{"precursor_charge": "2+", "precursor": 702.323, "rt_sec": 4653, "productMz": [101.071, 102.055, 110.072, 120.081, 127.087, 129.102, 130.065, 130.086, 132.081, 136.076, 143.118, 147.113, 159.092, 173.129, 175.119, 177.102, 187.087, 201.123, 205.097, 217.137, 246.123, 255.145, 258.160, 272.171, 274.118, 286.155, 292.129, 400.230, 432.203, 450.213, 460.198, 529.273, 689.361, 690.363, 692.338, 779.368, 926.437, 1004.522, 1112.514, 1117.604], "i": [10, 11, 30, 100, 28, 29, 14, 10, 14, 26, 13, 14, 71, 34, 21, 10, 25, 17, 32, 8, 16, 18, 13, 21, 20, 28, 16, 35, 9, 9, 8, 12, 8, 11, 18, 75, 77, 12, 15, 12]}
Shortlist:
- FGSWFSYEGAPR	firm
Mods: none; Molecular formula: C67H86N16O18; Calculated mass: 1402.6306 Da; Bond coverage: 9 of 11; Order taken from the database: F1-G2, G9-A10
Interpreted peaks:
- imm E, 102.055
- imm F, 120.081
- imm Y, 136.076
- imm W, 159.092
- y1, 175.119
- a2, 177.102
- b2-18, 187.087
- b2, 205.097
- y2-17, 255.145
- y2, 272.171
- b3-18, 274.118
- b3, 292.129
- y4, 400.230
- b4-18, 460.198
- y5, 529.273
- y6, 692.338
- y7, 779.368
- y8, 926.437
- y9, 1112.514

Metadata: Proteolytic enzyme: trypsin. Spectrometer: Q Exactive.